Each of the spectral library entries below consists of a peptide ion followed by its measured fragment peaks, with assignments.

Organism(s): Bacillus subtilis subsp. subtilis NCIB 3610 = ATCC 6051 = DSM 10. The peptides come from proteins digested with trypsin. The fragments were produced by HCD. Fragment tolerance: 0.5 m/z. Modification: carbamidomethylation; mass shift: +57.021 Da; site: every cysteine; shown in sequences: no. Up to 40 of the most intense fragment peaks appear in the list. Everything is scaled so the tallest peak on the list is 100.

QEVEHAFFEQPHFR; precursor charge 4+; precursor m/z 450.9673
215.22,11
230.46,12
237.26,23
240.21,10
241.31,13
249.25,17
267.22,21
277.22,10
278.99,39
289.41,14
295.27,10
303.47,41
322.29,25 <y2>
334.20,29
338.30,14
339.18,17 <b3-H2O>
366.22,11
398.72,16
433.77,12
439.62,36 <y10+++>
442.46,25
446.74,52 <precursor-H2O++++>
459.26,23 <y3>
468.19,21 <b4-H2O>
472.42,13
476.67,28
480.97,19 <y7++>
482.51,13 <y11+++>
485.91,13
515.51,14
550.52,10
554.60,15 <y8++>
556.28,100 <y4>
557.27,29 <y4 isotope>
590.05,14 <y9++>
637.30,21
659.22,39
667.19,10
684.31,15 <y5>
813.32,15 <y6>
Reliability: 99%

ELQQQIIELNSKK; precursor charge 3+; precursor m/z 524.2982
215.09,66 <a2>
218.20,41
225.07,43 <b2-H2O>
239.07,21 <y4++>
240.08,43 <y6+++>
242.17,20
243.14,24 <b2>
251.08,88
257.11,36 <y2-H2O>
279.12,21
350.95,44
353.18,60
354.15,62
362.11,18 <y3>
368.17,48
416.45,33 <y7++>
425.16,43
437.73,26
472.77,25 <y8++>
476.15,40 <y4>
481.17,41 <b4-H2O or y12+++>
528.45,37
537.24,25 <y9++>
581.39,34
589.26,49 <y5>
592.06,95
592.98,20
600.90,26 <y10++>
627.23,18 <b5>
646.96,49
647.95,38
656.25,100
664.92,21 <y11++>
700.33,18 <y6-H2O>
718.34,99 <y6>
719.28,26 <y6 isotope>
720.51,20
831.41,83 <y7>
832.55,26 <y7 isotope>
944.42,28 <y8>
Reliability: 99%

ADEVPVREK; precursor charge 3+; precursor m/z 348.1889
201.07,18
202.01,2
211.17,2
217.07,24 <y3++>
218.09,4
221.14,2
229.13,3
245.11,44
246.16,4
250.68,4
280.14,2
298.18,5
304.31,2
305.71,4
306.38,4
314.90,60 <y5++>
316.17,3 <b3>
330.20,3
336.24,2
353.20,5
364.28,6 <y6++>
403.16,3
415.15,3
419.84,6
432.22,7 <y3>
482.26,3
486.27,3 <y8++>
500.20,21
501.25,5
514.24,3
531.27,12 <y4>
532.30,4 <y4 isotope>
610.29,3 <y5-H2O>
611.20,7 <b6>
612.23,2 <b6 isotope>
624.17,4
628.24,100 <y5>
629.24,32 <y5 isotope>
727.29,7 <y6>
728.32,2 <y6 isotope>
Reliability: 99%

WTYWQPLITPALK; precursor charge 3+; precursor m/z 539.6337
211.12,14
215.02,13
242.11,13 <y2-H2O>
245.04,18
260.13,26 <y2>
270.09,30 <b2-H2O>
282.25,16
288.14,17 <b2>
310.41,14
315.17,18
322.17,21 <y6++>
350.16,21
383.22,27
402.28,15
425.59,17
426.87,55 <y8++>
428.21,97 <y4>
429.17,17 <y4 isotope>
433.25,28
450.14,13
451.12,20 <b3>
478.12,15
511.23,15 <y5-H2O>
521.28,12
522.18,13
529.26,48 <y5>
530.30,18 <y5 isotope>
609.10,12
637.00,33
638.22,20
642.28,100 <y6>
643.35,31 <y6 isotope>
748.14,14
755.36,22 <y7>
765.18,27 <b5>
766.30,15 <b5 isotope>
852.47,72 <y8>
853.43,26 <y8 isotope>
964.35,14
965.36,14
Reliability: 99%